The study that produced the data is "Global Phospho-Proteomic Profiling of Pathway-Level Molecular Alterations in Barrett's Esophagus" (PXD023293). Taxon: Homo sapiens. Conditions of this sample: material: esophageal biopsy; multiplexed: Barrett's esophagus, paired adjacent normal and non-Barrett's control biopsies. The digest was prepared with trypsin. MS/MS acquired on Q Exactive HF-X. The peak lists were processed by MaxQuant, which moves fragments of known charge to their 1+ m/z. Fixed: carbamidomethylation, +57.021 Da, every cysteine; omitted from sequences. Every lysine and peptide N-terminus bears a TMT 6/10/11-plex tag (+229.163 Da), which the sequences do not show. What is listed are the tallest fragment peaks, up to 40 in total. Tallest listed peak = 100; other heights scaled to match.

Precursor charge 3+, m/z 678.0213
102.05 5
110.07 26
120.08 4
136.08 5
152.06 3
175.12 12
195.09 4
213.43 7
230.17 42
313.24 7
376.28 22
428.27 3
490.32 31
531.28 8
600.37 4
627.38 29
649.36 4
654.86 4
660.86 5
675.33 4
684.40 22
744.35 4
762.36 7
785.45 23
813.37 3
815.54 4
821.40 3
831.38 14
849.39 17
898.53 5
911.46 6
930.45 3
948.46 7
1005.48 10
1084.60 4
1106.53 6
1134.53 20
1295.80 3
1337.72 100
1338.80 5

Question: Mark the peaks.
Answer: 376.28 = y1 +K, 490.32 = y2 +N, 627.38 = y3 +H, 684.40 = y4 +G, 785.45 = y5 +T, 898.53 = y6 +I, 1084.60 = y8 +GE, 531.28 = b2 +WD, 675.33 = b4 +SG, 762.36 = b5 +S, 849.39 = b6 +S, 948.46 = b7 +V, 1005.48 = b8 +G, 1134.53 = b9 +E, 744.35 = b5-H2O, 831.38 = b6-H2O, 930.45 = b7-H2O, 821.40 = a6, 1106.53 = a9, 195.09 = GH internal, 102.05 = immonium E, 110.07 = immonium H, 230.17 = tag ion

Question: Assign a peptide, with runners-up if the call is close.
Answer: WDSGSSVGEITGHNK, probability 99%

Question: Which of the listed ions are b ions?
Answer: b2, b4, b5, b6, b7, b8 and b9.

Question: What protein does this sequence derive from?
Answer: WD repeat-containing protein 1 (WDR1, O75083), residues 133 to 147.

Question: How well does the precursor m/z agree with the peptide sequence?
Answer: The m/z calculates to 678.0215, so the error is -0.3 ppm.